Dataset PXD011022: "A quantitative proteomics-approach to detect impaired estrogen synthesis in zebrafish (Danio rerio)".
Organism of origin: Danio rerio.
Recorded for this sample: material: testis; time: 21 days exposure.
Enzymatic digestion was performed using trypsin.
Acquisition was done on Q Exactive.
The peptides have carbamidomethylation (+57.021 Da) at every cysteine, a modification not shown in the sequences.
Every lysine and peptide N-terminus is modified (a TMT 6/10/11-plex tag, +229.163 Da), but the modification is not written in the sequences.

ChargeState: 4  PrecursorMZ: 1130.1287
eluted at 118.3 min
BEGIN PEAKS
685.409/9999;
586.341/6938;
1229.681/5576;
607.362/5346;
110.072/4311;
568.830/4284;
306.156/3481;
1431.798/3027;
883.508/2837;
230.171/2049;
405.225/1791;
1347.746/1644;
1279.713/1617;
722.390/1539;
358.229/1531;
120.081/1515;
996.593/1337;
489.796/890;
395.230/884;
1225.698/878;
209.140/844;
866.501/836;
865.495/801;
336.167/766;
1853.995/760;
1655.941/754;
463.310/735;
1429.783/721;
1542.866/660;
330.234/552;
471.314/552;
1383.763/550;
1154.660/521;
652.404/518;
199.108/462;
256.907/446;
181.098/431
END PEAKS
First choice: QIDVPTLTGAFGILPAHVPTLQVLRPGVVTVFNDDGSSK
Probability: 90%
Molecular formula: C200[13C]8H336N50[15N]2O59
Bond coverage: 16 of 38
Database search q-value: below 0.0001
From protein: ATP synthase F(1) complex subunit delta, mitochondrial (atp5f1d, Q6P1J5)
Position in protein: 48-86
Protein's organism: Danio rerio
Residues the ladder does not order: P5-T6, T8-G9, F11-G12, P15-A16, H17-V18, P19-D34, G36-S37, S38-K39
Peak assignments: immonium H at 110.072, immonium F at 120.081, internal PT-H2O at 181.098, internal PT at 199.108, cleaved tag at 230.171, internal PAH at 306.156, a1 at 330.234, b1 at 358.229, internal PAHV at 405.225, y2 at 463.310, b2 at 471.314, b3 at 586.341, y4 at 607.362, internal PTLQVL at 652.404, b4 at 685.409, y5 at 722.390, b6-H2O at 865.495, b6-H2O 13C at 866.501, b6 at 883.508, b7 at 996.593, b9 at 1154.660, b10 at 1225.698, y21^2+ at 1229.681, y23^2+ at 1347.746, b12 at 1429.783, y25^2+ at 1431.798, b13 at 1542.866, b14 at 1655.941